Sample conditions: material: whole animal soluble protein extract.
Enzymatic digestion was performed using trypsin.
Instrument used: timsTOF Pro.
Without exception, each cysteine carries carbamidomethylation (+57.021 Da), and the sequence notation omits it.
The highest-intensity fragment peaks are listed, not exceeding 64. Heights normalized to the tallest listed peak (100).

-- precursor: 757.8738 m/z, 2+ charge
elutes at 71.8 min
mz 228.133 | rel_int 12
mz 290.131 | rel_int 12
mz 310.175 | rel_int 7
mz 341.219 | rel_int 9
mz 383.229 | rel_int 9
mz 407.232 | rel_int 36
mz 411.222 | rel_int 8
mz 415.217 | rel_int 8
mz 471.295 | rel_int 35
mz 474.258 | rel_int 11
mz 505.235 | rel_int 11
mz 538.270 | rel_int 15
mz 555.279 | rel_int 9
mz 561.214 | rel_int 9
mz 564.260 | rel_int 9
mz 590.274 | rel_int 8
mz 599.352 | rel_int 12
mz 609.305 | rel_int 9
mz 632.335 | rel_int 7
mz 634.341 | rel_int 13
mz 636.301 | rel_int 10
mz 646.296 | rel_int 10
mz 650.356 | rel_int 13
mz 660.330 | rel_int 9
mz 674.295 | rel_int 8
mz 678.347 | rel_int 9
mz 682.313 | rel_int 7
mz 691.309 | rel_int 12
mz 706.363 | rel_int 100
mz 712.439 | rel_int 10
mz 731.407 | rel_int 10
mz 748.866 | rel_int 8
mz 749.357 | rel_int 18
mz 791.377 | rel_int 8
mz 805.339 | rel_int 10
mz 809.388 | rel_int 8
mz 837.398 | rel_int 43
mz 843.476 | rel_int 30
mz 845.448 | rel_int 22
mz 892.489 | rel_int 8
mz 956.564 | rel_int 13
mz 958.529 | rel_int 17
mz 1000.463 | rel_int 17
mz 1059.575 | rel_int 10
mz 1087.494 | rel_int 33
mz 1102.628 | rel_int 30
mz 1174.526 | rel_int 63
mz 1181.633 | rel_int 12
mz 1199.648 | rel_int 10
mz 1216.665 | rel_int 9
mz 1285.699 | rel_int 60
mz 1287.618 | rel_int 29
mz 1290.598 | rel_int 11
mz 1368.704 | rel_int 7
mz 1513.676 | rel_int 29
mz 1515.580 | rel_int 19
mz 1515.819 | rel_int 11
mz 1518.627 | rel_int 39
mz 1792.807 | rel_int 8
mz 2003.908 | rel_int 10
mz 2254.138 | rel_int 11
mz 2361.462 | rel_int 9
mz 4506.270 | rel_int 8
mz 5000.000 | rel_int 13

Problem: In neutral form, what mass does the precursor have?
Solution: With 1.00728 as the proton mass, (m/z − 1.00728) × 2 = 1513.733 Da.

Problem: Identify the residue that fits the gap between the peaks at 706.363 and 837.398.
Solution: The residue mass of methionine (M) is 131.040, which matches the gap of 131.035.

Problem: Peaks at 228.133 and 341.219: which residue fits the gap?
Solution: Taking the difference yields 113.086, in agreement with leucine or isoleucine (L/I), residue mass 113.084.

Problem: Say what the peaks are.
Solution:
b2: 228.133
y2: 310.175
b3: 341.219
y3: 407.232
b4-NH3: 411.222
y4: 538.270
y5: 609.305
b6-H2O: 660.330
b6: 678.347
y6: 706.363
precursor-H2O++: 748.866
precursor-NH3++: 749.357
b7-H2O: 791.377
b7: 809.388
y7: 837.398
y8: 1000.463
y9: 1087.494
y10: 1174.526
y11: 1287.618

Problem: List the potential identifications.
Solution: INLSSYMPAMPYK
Match probability: 0.99

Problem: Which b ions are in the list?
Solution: b2, b3, b6 and b7.